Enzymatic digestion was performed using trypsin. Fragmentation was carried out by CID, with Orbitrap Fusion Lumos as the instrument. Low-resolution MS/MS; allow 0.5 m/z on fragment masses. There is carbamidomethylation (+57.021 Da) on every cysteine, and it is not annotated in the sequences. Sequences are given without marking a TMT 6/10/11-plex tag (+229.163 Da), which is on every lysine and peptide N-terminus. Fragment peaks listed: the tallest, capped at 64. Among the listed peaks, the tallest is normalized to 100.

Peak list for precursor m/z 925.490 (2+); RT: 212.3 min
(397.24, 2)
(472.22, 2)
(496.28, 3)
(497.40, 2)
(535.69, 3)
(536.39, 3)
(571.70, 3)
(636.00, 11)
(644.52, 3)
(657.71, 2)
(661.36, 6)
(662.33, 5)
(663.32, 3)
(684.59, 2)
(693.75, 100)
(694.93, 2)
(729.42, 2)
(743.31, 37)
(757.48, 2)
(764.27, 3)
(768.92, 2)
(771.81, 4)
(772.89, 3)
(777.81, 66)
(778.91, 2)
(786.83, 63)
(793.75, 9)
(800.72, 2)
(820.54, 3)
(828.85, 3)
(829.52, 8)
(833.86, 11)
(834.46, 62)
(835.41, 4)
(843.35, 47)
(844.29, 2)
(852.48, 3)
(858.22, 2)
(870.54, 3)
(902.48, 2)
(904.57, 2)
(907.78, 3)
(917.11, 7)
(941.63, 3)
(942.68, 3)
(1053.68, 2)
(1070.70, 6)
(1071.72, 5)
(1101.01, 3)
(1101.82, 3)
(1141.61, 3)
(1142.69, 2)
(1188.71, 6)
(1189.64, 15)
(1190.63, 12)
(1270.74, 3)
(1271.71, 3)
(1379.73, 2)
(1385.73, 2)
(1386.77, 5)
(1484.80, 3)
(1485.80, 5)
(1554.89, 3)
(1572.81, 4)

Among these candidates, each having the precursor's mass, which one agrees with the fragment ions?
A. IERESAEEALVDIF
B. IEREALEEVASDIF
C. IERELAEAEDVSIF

C, namely IERELAEAEDVSIF.

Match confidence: 99%
Marked peaks: 472.22 -> b(2); 757.48 -> b(4); 870.54 -> b(5); 941.63 -> b(6); 1070.70 -> b(7); 1141.61 -> b(8); 1270.74 -> b(9); 636.00 -> b(9)(2+); 1385.73 -> b(10); 693.75 -> b(10)(2+); 1484.80 -> b(11); 743.31 -> b(11)(2+); 786.83 -> b(12)(2+); 843.35 -> b(13)(2+); 852.48 -> b(5)-H2O; 1053.68 -> b(7)-NH3; 1554.89 -> b(12)-NH3; 833.86 -> b(13)-H2O(2+); 1271.71 -> b(9) M+1